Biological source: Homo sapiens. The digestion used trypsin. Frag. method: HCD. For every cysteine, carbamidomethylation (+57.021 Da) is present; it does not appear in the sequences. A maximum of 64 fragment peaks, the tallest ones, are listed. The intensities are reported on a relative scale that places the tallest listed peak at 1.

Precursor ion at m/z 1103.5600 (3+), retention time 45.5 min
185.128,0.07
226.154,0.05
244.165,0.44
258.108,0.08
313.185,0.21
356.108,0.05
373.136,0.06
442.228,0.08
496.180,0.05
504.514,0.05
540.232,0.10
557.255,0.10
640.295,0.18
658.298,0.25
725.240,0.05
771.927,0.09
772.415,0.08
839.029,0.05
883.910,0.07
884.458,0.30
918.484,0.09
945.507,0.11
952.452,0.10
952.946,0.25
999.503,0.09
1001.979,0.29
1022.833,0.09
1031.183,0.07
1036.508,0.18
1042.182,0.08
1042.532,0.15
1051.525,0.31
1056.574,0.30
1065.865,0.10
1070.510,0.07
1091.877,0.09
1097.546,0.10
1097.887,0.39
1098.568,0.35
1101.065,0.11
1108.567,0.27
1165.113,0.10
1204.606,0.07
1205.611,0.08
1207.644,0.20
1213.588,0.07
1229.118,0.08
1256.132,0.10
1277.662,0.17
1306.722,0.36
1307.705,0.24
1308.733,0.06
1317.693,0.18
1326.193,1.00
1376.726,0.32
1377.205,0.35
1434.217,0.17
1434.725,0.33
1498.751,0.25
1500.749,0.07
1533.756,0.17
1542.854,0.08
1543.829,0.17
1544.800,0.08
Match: LAQEDTPPETDYRLHHVVVYFIQNQAPK
Conf.: 99%
Other candidates: none
Mods: none; Calculated mass: 3307.6626 Da; Error: -1.3 ppm; Explained intensity: 69%; Species: Homo sapiens; Observed mass: 3307.658 Da; Stretches of unproven order: E9-D11, Y12-H15, I22-A26, P27-K28
Peak identities:
| m/z | ion |
|---|---|
| 244.165 | y_2 |
| 945.507 | y_8 |
| 1108.567 | y_9 |
| 1207.644 | y_10 |
| 1306.722 | y_11 |
| 1542.854 | y_13 |
| 771.927 | y_13++ |
| 1056.574 | y_17++ |
| 1229.118 | y_20++ |
| 1277.662 | y_21++ |
| 1326.193 | y_22++ |
| 1376.726 | y_23++ |
| 1434.217 | y_24++ |
| 1498.751 | y_25++ |
| 999.503 | y_25+++ |
| 1042.182 | y_26+++ |
| 1065.865 | y_27+++ |
| 185.128 | b_2 |
| 313.185 | b_3 |
| 442.228 | b_4 |
| 557.255 | b_5 |
| 658.298 | b_6 |
| 883.910 | b_15++ |
| 952.452 | b_16++ |
| 1001.979 | b_17++ |
| 1051.525 | b_18++ |
| 1101.065 | b_19++ |
| 1256.132 | b_21++ |
| 226.154 | y_2-H2O |
| 1317.693 | y_22-NH3++ |
| 540.232 | b_5-NH3 |
| 640.295 | b_6-H2O |
| 1042.532 | b_18-H2O++ |
| 1097.546 | p-H2O+++ |
| 1097.887 | p-NH3+++ |
| 258.108 | internal QE |
| 373.136 | internal QED |
| 1434.725 | y_24++ M+1 |